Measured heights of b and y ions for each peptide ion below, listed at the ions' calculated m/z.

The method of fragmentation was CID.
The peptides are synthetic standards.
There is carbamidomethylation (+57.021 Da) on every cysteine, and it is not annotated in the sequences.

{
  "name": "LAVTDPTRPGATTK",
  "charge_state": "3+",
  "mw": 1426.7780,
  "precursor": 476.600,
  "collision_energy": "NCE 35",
  "mass": [147.113,175.108,185.128,239.137,248.160,284.197,287.663,349.208,365.714,385.245,420.245,427.740,464.764,500.271,522.278,540.296,572.801,590.820,597.324,641.344,657.854,698.372,730.421,854.473,928.521,951.526],
  "rel": [1,2,44,10,1,12,1,1,3,5,13,6,97,14,29,1,100,1,1,8,99,1,2,1,1,1],
  "assignment": ["y1","y3²⁺","b2","y5²⁺","y2","b3","y6²⁺","y3","y7²⁺","b4","y4","b8²⁺","y9²⁺","b5","y10²⁺","b11²⁺","y11²⁺","b12²⁺","b6","b13²⁺","y13²⁺","b7","y7","b8","y9","b9"]
}

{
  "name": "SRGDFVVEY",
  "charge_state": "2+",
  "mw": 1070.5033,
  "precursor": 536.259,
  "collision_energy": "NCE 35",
  "mass": [182.081,244.140,282.132,301.162,311.124,381.201,410.192,416.189,445.722,509.261,563.257,656.329,662.326,761.394,771.356,828.377,890.437,984.479],
  "rel": [24,1,1,1,30,8,15,2,65,3,3,1,26,100,1,1,70,1],
  "assignment": ["y1","b2","b5²⁺","b3","y2","b7²⁺","y3","b4","b8²⁺","y4","b5","y5","b6","b7","y6","y7","b8","y8"]
}

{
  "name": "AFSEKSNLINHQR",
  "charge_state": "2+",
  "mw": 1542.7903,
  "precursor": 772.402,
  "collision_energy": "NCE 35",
  "mass": [219.113,303.178,306.145,435.187,439.224,440.236,491.265,554.279,555.312,563.282,619.834,650.314,663.350,667.363,685.347,736.884,764.357,780.448,877.441,894.490,981.522,990.525,1104.568,1109.617,1238.660,1241.627,1325.692,1369.686],
  "rel": [1,8,2,4,1,12,2,40,28,5,8,12,29,28,5,10,100,11,11,23,70,15,5,11,2,10,3,6],
  "assignment": ["b2","y2","b3","b4","b8²⁺","y3","y8²⁺","y4","y9²⁺","b5","y10²⁺","b6","y11²⁺","y5","b12²⁺","y12²⁺","b7","y6","b8","y7","y8","b9","b10","y9","y10","b11","y11","b12"]
}

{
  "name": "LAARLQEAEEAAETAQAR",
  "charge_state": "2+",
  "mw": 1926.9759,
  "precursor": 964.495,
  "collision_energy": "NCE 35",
  "mass": [374.215,412.267,445.252,525.351,538.254,546.299,556.291,591.809,627.328,638.294,653.409,675.342,691.849,702.323,742.373,746.379,777.892,782.452,817.416,836.916,841.921,853.489,877.439,907.953,946.459,982.532,1075.501,1111.574,1146.539,1182.611,1253.648,1275.581,1382.691,1403.640,1483.739,1516.724,1554.776,1672.825,1682.834,1753.871,1814.899],
  "rel": [4,13,7,5,1,51,5,6,3,1,16,13,2,1,3,21,2,62,81,11,2,16,4,4,81,45,26,64,100,21,26,35,67,22,10,37,14,1,8,19,1],
  "assignment": ["y3","b4","y4","b5","y10²⁺","y5","b10²⁺","b11²⁺","b12²⁺","y12²⁺","b6","y6","b13²⁺","y13²⁺","b14²⁺","y7","b15²⁺","b7","y8","y15²⁺","b16²⁺","b8","b17²⁺","y17²⁺","y9","b9","y10","b10","y11","b11","b12","y12","b13","y13","b14","y14","b15","y15","b16","b17","y17"]
}

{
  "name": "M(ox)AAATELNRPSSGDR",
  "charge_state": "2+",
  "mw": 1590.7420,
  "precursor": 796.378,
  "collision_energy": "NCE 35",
  "mass": [290.117,290.146,347.167,361.154,434.199,501.260,565.781,591.244,616.305,618.284,623.298,704.328,709.322,774.385,818.371,888.428,974.472,1001.512,1071.525,1130.555,1158.557,1245.589,1302.611,1302.640,1373.677,1417.638],
  "rel": [9,9,4,3,5,43,28,8,2,84,1,5,13,29,2,5,33,11,6,2,1,2,2,2,5,100],
  "assignment": ["b3","y2","y3","b4","y4","y9²⁺","y10²⁺","b6","y11²⁺","y6","b12²⁺","b7","b14²⁺","y7","b8","y8","b9","y9","b10","y10","b11","b12","b13","y12","y13","b14"]
}

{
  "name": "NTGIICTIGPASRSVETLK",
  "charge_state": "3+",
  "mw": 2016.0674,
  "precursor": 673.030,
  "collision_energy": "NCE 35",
  "mass": [216.098,260.197,273.119,295.181,361.245,386.203,460.264,490.287,499.287,544.309,572.820,589.356,629.362,659.318,671.351,679.886,759.901,760.366,764.401,816.443,828.922,832.489,872.985,873.450,879.446,901.496,919.521,930.471,952.019,990.558,1027.524,1087.611,1098.561,1144.632,1257.716,1341.694],
  "rel": [6,1,4,1,1,7,1,1,4,17,18,1,5,2,1,2,16,25,1,100,1,1,17,17,1,75,1,2,1,1,1,1,1,1,1,1],
  "assignment": ["b2","y2","b3","y5²⁺","y3","b4","y8²⁺","y4","b5","y10²⁺","y11²⁺","y5","y12²⁺","b6","b13²⁺","y13²⁺","y14²⁺","b7","b15²⁺","y15²⁺","b16²⁺","y7","y16²⁺","b8","b17²⁺","y17²⁺","y8","b9","y18²⁺","y9","b10","y10","b11","y11","y12","b13"]
}

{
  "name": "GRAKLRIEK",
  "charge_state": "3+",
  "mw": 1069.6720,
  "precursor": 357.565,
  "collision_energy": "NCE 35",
  "mass": [147.113,195.123,207.135,214.130,263.677,273.174,276.155,285.167,329.716,341.727,393.763,398.269,413.262,429.282,462.791,507.333,526.346,545.341,658.425,786.520],
  "rel": [7,1,1,1,1,1,1,2,3,10,1,6,5,1,100,1,1,1,1,1],
  "assignment": ["y1","y3²⁺","b4²⁺","b2","b5²⁺","y4²⁺","y2","b3","y5²⁺","b6²⁺","y6²⁺","b7²⁺","b4","y7²⁺","b8²⁺","y8²⁺","b5","y4","y5","y6"]
}

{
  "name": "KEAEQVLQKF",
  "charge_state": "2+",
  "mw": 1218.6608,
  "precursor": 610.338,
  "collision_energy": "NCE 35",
  "mass": [258.145,293.645,294.181,329.182,343.179,399.721,422.240,446.250,458.225,463.751,481.769,527.798,535.324,546.290,586.283,634.392,685.352,762.451,798.436,891.493,926.494,962.531,1054.589,1091.573],
  "rel": [5,1,31,5,2,2,14,1,8,1,1,7,21,1,9,7,40,9,57,9,100,26,7,29],
  "assignment": ["b2","b5²⁺","y2","b3","b6²⁺","b7²⁺","y3","y7²⁺","b4","b8²⁺","y8²⁺","b9²⁺","y4","y9²⁺","b5","y5","b6","y6","b7","y7","b8","y8","b9","y9"]
}

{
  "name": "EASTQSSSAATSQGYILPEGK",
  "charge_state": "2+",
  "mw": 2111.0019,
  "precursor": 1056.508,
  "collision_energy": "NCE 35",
  "mass": [333.177,389.167,430.230,517.225,543.314,546.290,604.257,632.333,656.398,691.289,711.367,754.883,778.321,798.399,819.461,849.358,862.429,876.483,912.952,920.396,956.468,1004.541,1021.443,1091.573,1108.475,1192.621,1236.534,1263.658,1293.555,1334.695,1421.727,1456.619,1508.759,1569.703,1595.791,1682.787,1723.850,1779.840,1908.882,1911.929,1965.904],
  "rel": [24,1,100,6,53,1,3,1,21,2,1,2,9,5,11,11,6,32,6,13,5,21,10,50,2,65,9,52,5,26,25,10,15,35,28,87,1,23,6,1,2],
  "assignment": ["y3","b4","y4","b5","y5","y10²⁺","b6","y12²⁺","y6","b7","y14²⁺","y15²⁺","b8","y16²⁺","y7","b9","y17²⁺","y8","y18²⁺","b10","y19²⁺","y9","b11","y10","b12","y11","b13","y12","b14","y13","y14","b15","y15","b16","y16","b17","y17","b18","b19","y19","b20"]
}

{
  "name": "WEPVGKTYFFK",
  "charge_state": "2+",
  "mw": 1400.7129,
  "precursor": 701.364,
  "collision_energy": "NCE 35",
  "mass": [294.181,316.129,413.182,417.231,441.250,445.742,495.276,512.250,543.803,554.777,569.272,604.313,608.324,705.361,798.414,833.456,890.477,961.478,989.545,1086.598,1108.546,1215.641,1255.615],
  "rel": [1,9,1,1,1,1,1,1,100,1,1,1,2,1,1,1,9,1,2,38,1,1,1],
  "assignment": ["y2","b2","b3","y6²⁺","y3","y7²⁺","y8²⁺","b4","y9²⁺","b9²⁺","b5","y4","y10²⁺","y5","b7","y6","y7","b8","y8","y9","b9","y10","b10"]
}

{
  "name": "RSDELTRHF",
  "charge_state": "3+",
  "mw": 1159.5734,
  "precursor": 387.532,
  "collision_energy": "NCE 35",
  "mass": [122.574,152.076,166.086,180.087,230.127,244.140,244.609,280.651,301.151,303.145,337.193,351.674,359.167,401.714,429.725,459.227,459.246,488.210,498.254,502.743,560.294,601.294,673.378,702.342,802.421,858.443,917.448,1004.480],
  "rel": [1,1,20,2,1,2,2,7,1,4,25,2,36,11,24,9,9,40,100,2,29,6,2,1,1,2,1,1],
  "assignment": ["b2²⁺","y2²⁺","y1","b3²⁺","y3²⁺","b2","b4²⁺","y4²⁺","b5²⁺","y2","y5²⁺","b6²⁺","b3","y6²⁺","b7²⁺","y7²⁺","y3","b4","b8²⁺","y8²⁺","y4","b5","y5","b6","y6","b7","y7","y8"]
}